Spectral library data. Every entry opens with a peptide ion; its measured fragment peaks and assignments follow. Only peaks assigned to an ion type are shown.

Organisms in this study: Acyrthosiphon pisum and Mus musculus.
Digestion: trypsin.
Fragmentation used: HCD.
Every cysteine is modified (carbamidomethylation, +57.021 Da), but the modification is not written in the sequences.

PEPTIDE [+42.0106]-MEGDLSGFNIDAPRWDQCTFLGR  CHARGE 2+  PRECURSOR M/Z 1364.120
(112.087, 306) [R-NH3 immonium]; (120.081, 581) [F immonium]; (146.063, 340) [a1]; (157.108, 165) [y1-H2O]; (158.092, 379) [y1-NH3]
(174.058, 546) [b1]; (175.119, 1304) [y1]; (215.114, 288) [y2-NH3]; (232.140, 571) [y2]; (284.088, 594) [int. EGD-H2O]
(302.098, 1684) [int. EGD]; (328.198, 246) [y3-NH3]; (345.224, 314) [y3]; (360.122, 222) [b3]; (475.149, 1317) [b4]
(492.293, 361) [y4]; (555.268, 155) [int. PRWD]; (588.234, 749) [b5]; (593.341, 316) [y5]; (657.255, 209) [b6-H2O]
(675.267, 340) [b6]; (709.836, 182) [y11-NH3^2]; (714.277, 392) [b7-H2O]; (718.349, 740) [y11^2]; (718.850, 749) [y11^2+i]
(744.863, 266) [y12-H2O^2]; (745.360, 511) [y12-NH3^2]; (753.373, 359) [y6]; (753.867, 8146) [y12^2]; (754.367, 10000) [y12^2+i]
(811.380, 172) [y13^2]; (811.883, 226) [y13^2+i]; (863.419, 315) [y7-H2O]; (864.406, 452) [y7-NH3]; (881.429, 3665) [y7]
(916.431, 160) [y15-NH3^2]; (916.933, 236) [y15-NH3^2+i]; (996.457, 463) [y8]; (1127.048, 1124) [y19^2]; (1182.536, 539) [y9]
(1213.073, 175) [y21^2]; (1355.615, 1028) [parent-NH3^2]; (1418.664, 243) [y11-NH3]; (1419.665, 246) [y11-NH3+i]
Certainty: very high, 99%